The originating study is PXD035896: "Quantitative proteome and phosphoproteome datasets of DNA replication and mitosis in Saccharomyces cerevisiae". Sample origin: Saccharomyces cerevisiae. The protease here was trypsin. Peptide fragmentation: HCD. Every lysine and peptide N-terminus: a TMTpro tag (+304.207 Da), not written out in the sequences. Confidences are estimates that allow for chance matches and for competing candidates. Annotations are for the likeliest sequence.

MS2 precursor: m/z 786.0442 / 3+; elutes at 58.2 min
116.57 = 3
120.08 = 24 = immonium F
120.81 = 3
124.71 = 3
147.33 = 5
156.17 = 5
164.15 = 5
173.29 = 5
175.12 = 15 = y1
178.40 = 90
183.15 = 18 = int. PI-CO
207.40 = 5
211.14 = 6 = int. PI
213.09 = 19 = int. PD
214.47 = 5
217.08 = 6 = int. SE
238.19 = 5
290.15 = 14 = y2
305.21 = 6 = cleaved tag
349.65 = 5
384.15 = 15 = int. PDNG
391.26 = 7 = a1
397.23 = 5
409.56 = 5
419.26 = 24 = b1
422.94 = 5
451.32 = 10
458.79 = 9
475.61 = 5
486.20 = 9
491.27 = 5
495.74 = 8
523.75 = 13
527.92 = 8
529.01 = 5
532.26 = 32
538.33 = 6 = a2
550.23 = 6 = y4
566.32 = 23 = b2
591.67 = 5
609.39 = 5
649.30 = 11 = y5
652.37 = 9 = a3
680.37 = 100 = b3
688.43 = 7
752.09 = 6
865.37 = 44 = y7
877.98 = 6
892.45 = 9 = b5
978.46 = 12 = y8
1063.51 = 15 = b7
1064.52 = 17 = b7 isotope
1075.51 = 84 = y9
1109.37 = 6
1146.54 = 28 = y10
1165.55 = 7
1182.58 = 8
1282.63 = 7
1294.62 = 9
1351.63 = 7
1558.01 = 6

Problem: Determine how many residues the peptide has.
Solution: Number of residues: 18.

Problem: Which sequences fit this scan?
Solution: NFNPDNGFAPISEVMEDR [99%]

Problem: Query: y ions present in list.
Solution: y1, y2, y4, y5, y7, y8, y9 and y10.

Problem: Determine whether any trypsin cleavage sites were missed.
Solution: None present.